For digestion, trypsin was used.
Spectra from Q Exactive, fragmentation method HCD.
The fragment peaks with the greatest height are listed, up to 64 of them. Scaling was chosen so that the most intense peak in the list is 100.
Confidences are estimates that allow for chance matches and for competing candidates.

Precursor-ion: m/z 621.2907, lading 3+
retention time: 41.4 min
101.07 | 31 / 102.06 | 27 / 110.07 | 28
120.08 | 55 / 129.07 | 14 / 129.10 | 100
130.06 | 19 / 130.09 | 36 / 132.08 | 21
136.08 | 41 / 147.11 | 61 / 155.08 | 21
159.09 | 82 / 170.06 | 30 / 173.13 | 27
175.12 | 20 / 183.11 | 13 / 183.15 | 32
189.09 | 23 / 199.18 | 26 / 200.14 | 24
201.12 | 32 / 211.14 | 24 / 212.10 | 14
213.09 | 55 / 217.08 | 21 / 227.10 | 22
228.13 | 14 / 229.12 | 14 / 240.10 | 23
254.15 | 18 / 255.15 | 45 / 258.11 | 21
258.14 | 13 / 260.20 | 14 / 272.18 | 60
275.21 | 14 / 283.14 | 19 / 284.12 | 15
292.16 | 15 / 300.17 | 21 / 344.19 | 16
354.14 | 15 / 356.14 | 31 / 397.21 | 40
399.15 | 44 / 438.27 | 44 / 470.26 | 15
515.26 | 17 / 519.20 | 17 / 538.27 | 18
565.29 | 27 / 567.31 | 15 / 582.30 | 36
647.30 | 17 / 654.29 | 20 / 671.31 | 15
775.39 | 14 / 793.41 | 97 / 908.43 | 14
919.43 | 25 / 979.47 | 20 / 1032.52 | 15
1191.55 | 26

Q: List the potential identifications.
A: WLEQNPDADPEEYKK (confidence 0.99)

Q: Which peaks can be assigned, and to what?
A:
y1 147.11
y2 275.21
y3 438.27
y4 567.31
y6 793.41
y6(2+) 397.21
y7 908.43
y8 979.47
y10 1191.55
b2 300.17
b5 671.31
y1-18 129.10
y1-17 130.09
y6-18 775.39
b5-17 654.29
a2 272.18
int PDA 284.12
int PEE 356.14
int PDAD 399.15
int PEEY 519.20
int PEEYK 647.30
Q immonium 101.07
E immonium 102.06
Y immonium 136.08
W immonium 159.09

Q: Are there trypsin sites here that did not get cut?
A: Missed after K14; count 1.